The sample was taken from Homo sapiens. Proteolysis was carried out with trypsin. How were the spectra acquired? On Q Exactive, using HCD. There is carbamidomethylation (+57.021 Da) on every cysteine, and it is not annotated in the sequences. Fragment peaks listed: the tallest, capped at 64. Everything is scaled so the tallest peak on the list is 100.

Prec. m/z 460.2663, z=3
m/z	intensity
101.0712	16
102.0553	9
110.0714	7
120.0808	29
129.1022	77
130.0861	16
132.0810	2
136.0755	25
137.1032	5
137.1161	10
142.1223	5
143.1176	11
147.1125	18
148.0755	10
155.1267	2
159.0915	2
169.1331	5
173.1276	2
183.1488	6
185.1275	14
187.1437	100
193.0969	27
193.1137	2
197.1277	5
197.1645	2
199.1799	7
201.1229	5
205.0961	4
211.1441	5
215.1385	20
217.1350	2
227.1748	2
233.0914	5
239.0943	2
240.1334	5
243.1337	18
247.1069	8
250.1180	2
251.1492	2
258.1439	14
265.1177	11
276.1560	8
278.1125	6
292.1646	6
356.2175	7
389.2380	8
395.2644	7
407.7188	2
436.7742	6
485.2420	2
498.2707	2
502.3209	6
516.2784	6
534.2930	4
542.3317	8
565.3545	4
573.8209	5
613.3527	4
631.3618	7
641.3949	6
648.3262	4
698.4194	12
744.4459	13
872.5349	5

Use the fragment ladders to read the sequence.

Neutral precursor mass: 1377.777 Da, from m/z 460.2663 at charge 3+.

y series, read from the C-terminus, starting from water plus a proton (19.018):
y1 147.1125: +128.0947 = K
y2 276.1560: +129.0435 = E
y3 389.2380: +113.0820 = L/I
y4 502.3209: +113.0829 = L/I
y5 631.3618: +129.0409 = E
y6 744.4459: +113.0841 = L/I
y7 872.5349: +128.0890 = K
From the last y ion up to MH+: 506.25 = a gap, not read here

That gives {506.25}KLELLEK; these steps do not settle the rest. L = Leu or Ile.

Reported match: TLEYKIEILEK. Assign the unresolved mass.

The gap of 506.25 is TLEY, calculated 506.238.
Calculated mass 1377.776 Da; observed 1377.777 Da.

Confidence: 99%
Marked peaks: y1 at 147.1125 | y2 at 276.1560 | y3 at 389.2380 | y4 at 502.3209 | y5 at 631.3618 | y6 at 744.4459 | y7 at 872.5349 | y7++ at 436.7742 | b2 at 215.1385 | y1-H2O at 129.1022 | y1-NH3 at 130.0861 | y2-H2O at 258.1439 | y5-H2O at 613.3527 | y9-H2O++ at 573.8209 | b2-H2O at 197.1277 | a2 at 187.1437 | int. IEI at 356.2175 | int. LEYK at 534.2930 | immonium E at 102.0553 | immonium Y at 136.0755